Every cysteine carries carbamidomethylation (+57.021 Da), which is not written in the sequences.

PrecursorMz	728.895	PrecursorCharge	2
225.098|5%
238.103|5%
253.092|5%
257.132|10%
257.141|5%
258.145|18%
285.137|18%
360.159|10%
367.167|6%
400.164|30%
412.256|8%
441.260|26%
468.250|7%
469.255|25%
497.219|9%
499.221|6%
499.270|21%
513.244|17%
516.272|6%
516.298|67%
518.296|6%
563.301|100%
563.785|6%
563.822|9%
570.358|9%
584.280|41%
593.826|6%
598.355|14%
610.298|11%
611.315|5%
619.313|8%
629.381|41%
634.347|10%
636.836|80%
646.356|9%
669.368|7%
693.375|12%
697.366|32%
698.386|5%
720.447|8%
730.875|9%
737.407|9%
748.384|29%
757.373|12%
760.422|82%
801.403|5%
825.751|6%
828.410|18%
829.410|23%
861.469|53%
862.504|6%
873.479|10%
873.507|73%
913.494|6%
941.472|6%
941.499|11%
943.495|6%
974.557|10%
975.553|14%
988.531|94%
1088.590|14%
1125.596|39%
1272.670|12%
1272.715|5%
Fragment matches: {"225.10": "int. HD-CO", "253.09": "int. HD", "257.14": "int. FH-CO", "285.14": "int. FH", "360.16": "int. DIM", "400.16": "int. FHD", "441.26": "a4", "469.26": "b4", "497.22": "int. HDIM", "499.27": "y4-NH3", "513.24": "int. IFHD", "516.30": "y4", "563.30": "y9 2+", "584.28": "b5", "629.38": "y5", "636.84": "y10 2+", "693.38": "y11 2+", "697.37": "b6", "760.42": "y6", "828.41": "b7", "873.51": "y7", "913.49": "a8", "941.50": "b8", "988.53": "y8", "1125.60": "y9", "1272.67": "y10"}
Best match: AIFHDIMIPMIR
Estimated confidence: secure
Other candidates: nothing close
Modified residues: none
Theoretical neutral mass: 1455.7730 Da
Backbone bonds with an ion: 8 of 11
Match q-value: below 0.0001

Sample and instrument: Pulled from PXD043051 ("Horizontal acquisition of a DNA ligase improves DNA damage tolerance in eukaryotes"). Sample species: Adineta vaga. Sample details: material: whole animal soluble protein extract. The digest was prepared with trypsin. The instrument was timsTOF Pro.